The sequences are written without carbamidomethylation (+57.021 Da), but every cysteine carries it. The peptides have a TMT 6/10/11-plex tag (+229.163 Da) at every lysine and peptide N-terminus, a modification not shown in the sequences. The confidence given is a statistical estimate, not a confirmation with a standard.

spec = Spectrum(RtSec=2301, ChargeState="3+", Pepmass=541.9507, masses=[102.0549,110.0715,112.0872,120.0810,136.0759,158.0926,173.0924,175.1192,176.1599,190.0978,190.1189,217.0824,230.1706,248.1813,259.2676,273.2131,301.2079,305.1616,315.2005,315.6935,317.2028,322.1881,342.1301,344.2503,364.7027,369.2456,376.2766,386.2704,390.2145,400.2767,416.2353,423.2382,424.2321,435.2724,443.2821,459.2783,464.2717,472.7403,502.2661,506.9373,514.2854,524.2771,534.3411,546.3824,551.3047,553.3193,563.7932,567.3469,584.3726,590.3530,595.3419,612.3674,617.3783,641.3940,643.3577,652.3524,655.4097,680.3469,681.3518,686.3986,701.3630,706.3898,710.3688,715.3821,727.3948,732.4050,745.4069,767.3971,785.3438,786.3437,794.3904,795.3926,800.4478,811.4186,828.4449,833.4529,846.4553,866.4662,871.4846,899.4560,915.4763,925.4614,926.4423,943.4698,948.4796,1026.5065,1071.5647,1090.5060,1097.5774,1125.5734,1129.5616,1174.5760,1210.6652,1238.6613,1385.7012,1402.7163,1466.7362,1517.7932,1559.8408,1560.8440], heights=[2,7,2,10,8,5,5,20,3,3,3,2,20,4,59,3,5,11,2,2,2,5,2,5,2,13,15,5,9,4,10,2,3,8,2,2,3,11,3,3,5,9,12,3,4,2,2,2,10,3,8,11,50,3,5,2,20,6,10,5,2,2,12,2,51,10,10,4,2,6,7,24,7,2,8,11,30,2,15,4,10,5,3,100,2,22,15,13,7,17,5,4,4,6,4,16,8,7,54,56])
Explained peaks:
102.0549: immonium E
112.0872: immonium R-NH3
120.0810: immonium F
158.0926: y1-NH3
175.1192: y1
230.1706: tag ion
305.1616: y2-NH3
322.1881: y2
342.1301: int. PED
386.2704: b1
435.2724: y3
534.3411: y4
584.3726: a3
595.3419: b3-NH3
612.3674: b3
617.3783: y5-CH4SO
710.3688: b4-NH3
727.3948: b4
732.4050: y6-CH4SO
800.4478: a5
811.4186: b5-NH3
828.4449: b5
833.4529: y7-CH4SO
915.4763: a6
925.4614: b6-H2O
926.4423: b6-NH3
943.4698: b6
948.4796: y8-CH4SO
1026.5065: b7-CH4SO
1090.5060: b7
1125.5734: b8-CH4SO
1174.5760: y10-CH4SO
1238.6613: b9-CH4SO
Suggested sequence: RPEDTDM[Oxidation]VIFR
Probability: 99%
Backbone bonds with an ion: 9 of 10; Species: Bacillus subtilis; Observed mass: 1622.830 Da; Order taken from the database: P2-E3

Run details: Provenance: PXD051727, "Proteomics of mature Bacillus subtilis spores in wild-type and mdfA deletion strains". The sample derives from Bacillus subtilis PY79. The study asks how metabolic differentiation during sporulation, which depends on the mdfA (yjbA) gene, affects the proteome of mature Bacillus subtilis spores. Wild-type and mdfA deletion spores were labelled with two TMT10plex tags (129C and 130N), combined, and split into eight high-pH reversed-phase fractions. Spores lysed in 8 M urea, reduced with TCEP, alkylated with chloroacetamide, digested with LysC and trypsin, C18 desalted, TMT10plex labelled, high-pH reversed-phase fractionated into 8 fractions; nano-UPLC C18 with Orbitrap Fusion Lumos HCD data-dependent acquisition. The sample: strain: PY79; material: mature spores; extract: high pH reversed-phase peptide fraction; fraction: 2. Enzyme used for proteolysis: trypsin.